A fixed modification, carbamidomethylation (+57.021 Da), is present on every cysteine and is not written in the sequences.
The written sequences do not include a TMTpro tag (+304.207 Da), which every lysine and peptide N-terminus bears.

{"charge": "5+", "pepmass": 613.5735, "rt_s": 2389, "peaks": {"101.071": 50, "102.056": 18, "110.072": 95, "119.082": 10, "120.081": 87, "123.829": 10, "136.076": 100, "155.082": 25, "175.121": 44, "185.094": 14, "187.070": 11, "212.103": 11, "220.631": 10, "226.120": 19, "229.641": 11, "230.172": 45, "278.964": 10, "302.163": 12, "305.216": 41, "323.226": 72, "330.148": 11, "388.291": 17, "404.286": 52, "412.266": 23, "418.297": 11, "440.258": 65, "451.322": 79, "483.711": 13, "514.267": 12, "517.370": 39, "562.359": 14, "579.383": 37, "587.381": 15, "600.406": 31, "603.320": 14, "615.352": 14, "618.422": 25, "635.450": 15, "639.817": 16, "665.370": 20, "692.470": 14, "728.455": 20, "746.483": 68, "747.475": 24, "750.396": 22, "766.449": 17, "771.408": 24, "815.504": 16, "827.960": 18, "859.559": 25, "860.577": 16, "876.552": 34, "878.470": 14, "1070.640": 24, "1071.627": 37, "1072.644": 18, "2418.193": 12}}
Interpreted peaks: 101.071 Q immonium, 102.056 E immonium, 226.120 internal PGA, 305.216 whole tag, 404.286 b1, 451.322 y1, 517.370 b2, 562.359 y2-NH3, 579.383 y2, 600.406 b3-H2O, 618.422 b3, 692.470 y3, 746.483 b4, 815.504 internal PGKVE, 859.559 b5, 876.552 y5
Sequences that fit:
- VITQIPGATSPGKVETPSLQK | fairly high, 90%
Formula: C119[13C]21H238N28[15N]6O40
Mass error: +4.9 ppm
Intensity explained: 35%
Backbone bonds with an ion: 9 of 20
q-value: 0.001
Protein: G protein-regulated inducer of neurite outgrowth 1 (Gprin1, Q3UNH4)
Protein positions: 567-587
Species: Mus musculus

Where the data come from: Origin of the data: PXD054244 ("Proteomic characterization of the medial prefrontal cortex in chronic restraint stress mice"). Species: Mus musculus. The sample: material: medial prefrontal cortex. The digestion used trypsin. Run on Orbitrap Fusion Lumos.